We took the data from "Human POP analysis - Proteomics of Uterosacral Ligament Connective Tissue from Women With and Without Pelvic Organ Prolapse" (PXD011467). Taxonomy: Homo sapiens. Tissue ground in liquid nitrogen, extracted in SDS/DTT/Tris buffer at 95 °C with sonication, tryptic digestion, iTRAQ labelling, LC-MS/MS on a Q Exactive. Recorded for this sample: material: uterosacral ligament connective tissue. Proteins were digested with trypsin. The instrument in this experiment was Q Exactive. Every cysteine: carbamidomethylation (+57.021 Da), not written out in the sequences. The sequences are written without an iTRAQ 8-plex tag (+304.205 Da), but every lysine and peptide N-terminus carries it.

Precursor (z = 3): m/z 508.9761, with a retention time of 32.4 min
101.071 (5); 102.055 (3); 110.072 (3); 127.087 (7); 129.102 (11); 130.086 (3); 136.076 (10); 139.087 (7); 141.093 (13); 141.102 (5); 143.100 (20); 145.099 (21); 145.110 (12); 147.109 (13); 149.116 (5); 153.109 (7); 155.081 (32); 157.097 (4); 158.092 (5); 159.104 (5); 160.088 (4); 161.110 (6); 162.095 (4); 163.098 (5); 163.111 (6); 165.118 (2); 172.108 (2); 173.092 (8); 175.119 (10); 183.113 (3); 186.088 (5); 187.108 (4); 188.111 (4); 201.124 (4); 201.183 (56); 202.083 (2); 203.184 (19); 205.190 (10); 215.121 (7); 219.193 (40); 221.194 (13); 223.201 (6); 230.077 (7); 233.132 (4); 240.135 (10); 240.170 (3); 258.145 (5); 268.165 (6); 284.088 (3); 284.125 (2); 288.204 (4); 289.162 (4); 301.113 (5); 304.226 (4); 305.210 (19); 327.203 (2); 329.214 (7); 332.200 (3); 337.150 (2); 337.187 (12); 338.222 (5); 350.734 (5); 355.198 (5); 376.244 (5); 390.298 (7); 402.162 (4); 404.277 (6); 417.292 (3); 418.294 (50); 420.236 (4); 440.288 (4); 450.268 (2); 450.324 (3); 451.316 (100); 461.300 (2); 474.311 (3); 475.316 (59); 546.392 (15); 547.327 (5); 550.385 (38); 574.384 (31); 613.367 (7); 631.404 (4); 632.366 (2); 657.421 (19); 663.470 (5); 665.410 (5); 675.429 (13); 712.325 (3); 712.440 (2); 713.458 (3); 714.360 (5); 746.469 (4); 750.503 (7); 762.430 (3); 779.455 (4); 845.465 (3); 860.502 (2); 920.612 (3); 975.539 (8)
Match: LGVTANDVK
Confidence: 0.99
Mods: only the fixed ones | Theoretical neutral mass: 1523.9133 Da | Precursor mass error: -4.5 ppm | Share of listed intensity explained: 41% | Bonds covered: 8 of 8 | Taxon: Homo sapiens | Measured neutral mass: 1523.906 Da | Order not fixed by the main ion series: none
Ions assigned: int(GVT-H2O) 240.14, int(GVT) 258.15, int(AND) 301.11, tag ion 305.21, a1 390.30, int(TAND) 402.16, b1 418.29, y1 451.32, b2 475.32, a3 546.39, y2 550.39, b3 574.38, b4-H2O 657.42, y3 665.41, b4 675.43, b5 746.47, y4-NH3 762.43, y4 779.46, b6 860.50, b7 975.54